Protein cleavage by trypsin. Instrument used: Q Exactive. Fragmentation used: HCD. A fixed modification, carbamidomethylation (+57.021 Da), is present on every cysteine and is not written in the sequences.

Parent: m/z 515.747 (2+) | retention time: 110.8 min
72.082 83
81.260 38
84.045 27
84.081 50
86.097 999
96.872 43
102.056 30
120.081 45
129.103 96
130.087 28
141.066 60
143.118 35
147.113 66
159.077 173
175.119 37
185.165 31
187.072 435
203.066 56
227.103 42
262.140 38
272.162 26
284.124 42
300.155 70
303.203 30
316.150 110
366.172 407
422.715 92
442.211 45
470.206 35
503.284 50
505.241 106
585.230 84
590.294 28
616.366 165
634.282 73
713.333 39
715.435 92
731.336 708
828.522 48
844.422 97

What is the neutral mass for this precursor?
The value is 1029.479 Da, the product of (m/z − 1.00728) and 2.

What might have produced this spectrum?
1. GELPEGWDK (99%)

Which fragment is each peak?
{"imm E-H2O": 84.045, "imm K-NH3": 84.081, "imm L/I": 86.097, "imm E": 102.056, "y1-H2O": 129.103, "y1-NH3": 130.087, "y1": 147.113, "a2": 159.077, "b2": 187.072, "int PE": 227.103, "y2": 262.140, "a3": 272.162, "int PEG": 284.124, "b3": 300.155, "y6++": 366.172, "y7++": 422.715, "int PEGW": 470.206, "y4": 505.241, "int PEGWD": 585.230, "y5": 634.282, "y6-H2O": 713.333, "y6": 731.336, "y7": 844.422}

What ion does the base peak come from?
m/z 86.097 is labelled imm L/I, which refers to the immonium ion of leucine or isoleucine.

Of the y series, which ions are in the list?
y1, y2, y4, y5, y6 and y7.